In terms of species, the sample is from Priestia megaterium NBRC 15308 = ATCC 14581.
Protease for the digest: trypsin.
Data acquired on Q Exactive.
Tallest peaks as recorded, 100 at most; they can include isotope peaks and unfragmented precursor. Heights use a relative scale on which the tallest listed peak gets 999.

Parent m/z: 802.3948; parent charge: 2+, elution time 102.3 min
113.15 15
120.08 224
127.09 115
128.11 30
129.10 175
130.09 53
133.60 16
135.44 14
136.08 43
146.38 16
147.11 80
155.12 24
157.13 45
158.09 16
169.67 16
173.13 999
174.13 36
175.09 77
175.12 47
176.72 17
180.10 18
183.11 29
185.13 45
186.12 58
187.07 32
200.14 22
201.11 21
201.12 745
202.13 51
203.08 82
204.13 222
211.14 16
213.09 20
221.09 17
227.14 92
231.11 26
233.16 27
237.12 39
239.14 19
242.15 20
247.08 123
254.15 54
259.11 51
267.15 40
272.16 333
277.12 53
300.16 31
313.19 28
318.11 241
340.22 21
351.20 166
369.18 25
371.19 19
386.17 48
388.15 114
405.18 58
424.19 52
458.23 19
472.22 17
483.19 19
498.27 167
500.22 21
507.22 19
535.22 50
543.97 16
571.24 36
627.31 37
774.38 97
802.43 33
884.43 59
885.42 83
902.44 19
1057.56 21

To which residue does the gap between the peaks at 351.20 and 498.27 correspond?
The residue matching the gap of 147.07 is phenylalanine (F), residue mass 147.07.

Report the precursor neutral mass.
1602.775 Da. Working: subtract the proton mass 1.00728 from the m/z, then multiply by 2.

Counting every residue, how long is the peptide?
Number of residues: 14.

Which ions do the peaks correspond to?
F immonium	120.08
y1-H2O	129.10
y1-NH3	130.09
y1	147.11
int LA-CO	157.13
a2	173.13
a2 iso1	174.13
int AM-CO	175.09
b2-H2O	183.11
int LA	185.13
y2-H2O	186.12
int DA	187.07
b2	201.12
b2 iso1	202.13
int AM	203.08
y2	204.13
int IQ	242.15
int MD	247.08
b3-H2O	254.15
int FE-H2O	259.11
b3	272.16
int FE	277.12
int DAI	300.16
int AIQ	313.19
int AMD	318.11
y3	351.20
int QFE	405.18
int FEF	424.19
y4	498.27
b5-H2O	500.22
y5	627.31
y6	774.38
y7-H2O	884.43
y7-NH3	885.42
y7	902.44

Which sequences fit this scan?
SLAMDAIQFEFFGK (near certain, 99%)

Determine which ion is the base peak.
Identity of m/z 173.13: a2 - the first 2 residues (SL), charge 1+, minus CO.

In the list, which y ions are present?
y1, y2, y3, y4, y5, y6 and y7.